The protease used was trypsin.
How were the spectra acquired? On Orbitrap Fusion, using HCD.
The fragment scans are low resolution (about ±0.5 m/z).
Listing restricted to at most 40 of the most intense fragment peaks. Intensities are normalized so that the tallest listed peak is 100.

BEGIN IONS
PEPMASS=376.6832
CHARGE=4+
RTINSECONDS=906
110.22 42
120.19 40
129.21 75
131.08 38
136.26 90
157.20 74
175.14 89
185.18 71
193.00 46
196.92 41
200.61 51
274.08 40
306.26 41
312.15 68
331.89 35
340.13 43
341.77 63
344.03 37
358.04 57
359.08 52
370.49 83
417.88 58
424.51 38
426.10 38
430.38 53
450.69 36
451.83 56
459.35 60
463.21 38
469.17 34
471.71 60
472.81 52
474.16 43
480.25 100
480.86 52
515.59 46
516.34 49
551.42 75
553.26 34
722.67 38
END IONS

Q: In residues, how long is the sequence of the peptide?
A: 13 residues in total.

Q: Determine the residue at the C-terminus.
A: R, arginine.

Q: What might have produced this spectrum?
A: LC[+57.0215]EAAGYGHDRVR
Match probability: 0.99

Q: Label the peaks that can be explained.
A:
m/z 110.22: H immonium
m/z 136.26: Y immonium
m/z 175.14: y1
m/z 274.08: y2 or b2
m/z 370.49: y6²⁺
m/z 430.38: y3
m/z 451.83: y7²⁺
m/z 474.16: b4
m/z 480.25: y8²⁺ or b9²⁺
m/z 551.42: y10²⁺

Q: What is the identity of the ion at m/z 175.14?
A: The peak at m/z 175.14 is y1: the last residue (R), charge 1+.